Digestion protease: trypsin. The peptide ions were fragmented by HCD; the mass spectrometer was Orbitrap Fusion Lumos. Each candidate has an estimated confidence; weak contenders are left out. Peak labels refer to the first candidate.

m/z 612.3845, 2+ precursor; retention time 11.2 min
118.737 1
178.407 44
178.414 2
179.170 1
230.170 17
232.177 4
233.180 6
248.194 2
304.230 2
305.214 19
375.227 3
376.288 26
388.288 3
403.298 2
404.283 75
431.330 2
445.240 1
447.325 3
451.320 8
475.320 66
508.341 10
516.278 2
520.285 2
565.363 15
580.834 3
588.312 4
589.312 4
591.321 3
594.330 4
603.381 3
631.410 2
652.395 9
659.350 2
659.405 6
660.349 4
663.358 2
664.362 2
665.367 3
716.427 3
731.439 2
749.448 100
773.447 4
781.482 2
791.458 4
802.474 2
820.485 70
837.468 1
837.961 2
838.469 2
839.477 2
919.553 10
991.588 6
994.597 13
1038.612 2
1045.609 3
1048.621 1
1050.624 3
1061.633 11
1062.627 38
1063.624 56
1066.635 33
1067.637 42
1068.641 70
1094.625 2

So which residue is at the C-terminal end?
K = lysine.

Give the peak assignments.
451.32 y1, 508.34 y2, 565.36 y3, 652.40 y4, 749.45 y5, 375.23 y5^2, 820.49 y6, 404.28 b1, 475.32 b2, 659.41 b4, 716.43 b5, 773.45 b6, 731.44 y5-H2O, 802.47 y6-H2O, 376.29 a1, 447.33 a2, 631.41 a4, 603.38 p-H2O^2, 305.21 intact tag

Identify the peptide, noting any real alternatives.
[+304.2071]-VAPSGGK[+304.2071]
Match probability: 99%